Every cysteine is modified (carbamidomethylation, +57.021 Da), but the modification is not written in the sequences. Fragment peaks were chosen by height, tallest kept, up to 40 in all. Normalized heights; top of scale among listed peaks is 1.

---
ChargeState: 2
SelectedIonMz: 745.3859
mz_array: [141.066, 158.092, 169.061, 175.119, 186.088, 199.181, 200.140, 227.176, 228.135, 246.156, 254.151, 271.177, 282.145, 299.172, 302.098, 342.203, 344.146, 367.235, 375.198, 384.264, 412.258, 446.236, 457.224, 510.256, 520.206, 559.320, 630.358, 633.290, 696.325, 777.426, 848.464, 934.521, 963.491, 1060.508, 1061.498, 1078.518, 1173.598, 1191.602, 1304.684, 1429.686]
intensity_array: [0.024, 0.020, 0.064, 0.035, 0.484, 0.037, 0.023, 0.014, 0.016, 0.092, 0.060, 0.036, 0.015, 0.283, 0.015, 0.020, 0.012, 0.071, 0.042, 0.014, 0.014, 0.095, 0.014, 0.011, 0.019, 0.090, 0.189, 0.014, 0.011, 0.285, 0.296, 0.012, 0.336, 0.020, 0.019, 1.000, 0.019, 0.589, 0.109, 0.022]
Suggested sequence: ANLLDDAFALAEAR (prob. 99%)
Chemical formula: C65H104N18O22
Cleavages seen: 12 of 13
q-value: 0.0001
Organism: Trichoplusia ni
Neutral mass: 1488.757 Da
Peak assignments: a2 158.092, b2-NH3 169.061, y1 175.119, b2 186.088, int(LL-CO) 199.181, int(NL-CO) 200.140, int(LL) 227.176, int(NL) 228.135, y2 246.156, a3 271.177, b3-NH3 282.145, b3 299.172, int(DDA) 302.098, int(LLD) 342.203, int(LDD) 344.146, y3 375.198, a4 384.264, b4 412.258, y4 446.236, b5-NH3 510.256, y5 559.320, y6 630.358, b7-NH3 696.325, y7 777.426, y8 848.464, y9 963.491, y10-H2O 1060.508, y10-NH3 1061.498, y10 1078.518, y11-H2O 1173.598, y11 1191.602, y12 1304.684

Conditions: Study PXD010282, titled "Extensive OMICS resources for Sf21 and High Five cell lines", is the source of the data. Species in the dataset: Spodoptera frugiperda and Trichoplusia ni. Experimental condition: strain: High Five; material: cells; extract: tryptic peptides, high pH reversed-phase prefractionated; method: MaxQuant Andromeda peak list, HCD FTMS. The protease here was trypsin. The peak lists were processed by MaxQuant, which moves fragments of known charge to their 1+ m/z.